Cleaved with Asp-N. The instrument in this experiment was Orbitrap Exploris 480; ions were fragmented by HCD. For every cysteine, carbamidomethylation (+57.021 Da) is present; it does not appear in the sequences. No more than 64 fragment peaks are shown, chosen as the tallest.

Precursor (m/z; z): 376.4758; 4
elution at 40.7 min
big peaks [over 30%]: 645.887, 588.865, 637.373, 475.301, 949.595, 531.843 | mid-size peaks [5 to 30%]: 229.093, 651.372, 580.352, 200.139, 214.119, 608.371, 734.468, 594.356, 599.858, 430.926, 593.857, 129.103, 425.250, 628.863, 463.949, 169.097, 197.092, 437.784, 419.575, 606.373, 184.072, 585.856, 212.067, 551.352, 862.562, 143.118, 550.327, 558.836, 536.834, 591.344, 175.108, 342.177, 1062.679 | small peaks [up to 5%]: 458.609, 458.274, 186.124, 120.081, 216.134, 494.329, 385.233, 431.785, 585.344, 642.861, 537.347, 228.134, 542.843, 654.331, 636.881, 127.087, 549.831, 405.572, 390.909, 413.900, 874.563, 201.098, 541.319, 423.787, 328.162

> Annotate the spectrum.
645.887 -> y11^2+; 588.865 -> y10^2+; 637.373 -> y11-17^2+; 475.301 -> y8^2+; 949.595 -> y8; 531.843 -> y9^2+; 229.093 -> int(NN); 580.352 -> y10-17^2+; 200.139 -> int(NI-28); 214.119 -> int(VN); 734.468 -> y6; 430.926 -> y11^3+; 463.949 -> y12^3+; 606.373 -> y5; 862.562 -> y7; 175.108 -> y2; 342.177 -> int(NNI); 1062.679 -> y9; 186.124 -> int(VN-28); 120.081 -> imm(F); 216.134 -> int(SK); 431.785 -> y7^2+; 228.134 -> int(NI); 636.881 -> y11-18^2+; 201.098 -> int(NN-28); 328.162 -> int(VNN)

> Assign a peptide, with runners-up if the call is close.
(ac)-AVNNISKKRKFVG
Certainty: near certain

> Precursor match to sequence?
Theory gives m/z 376.4755; the error is then +0.8 ppm.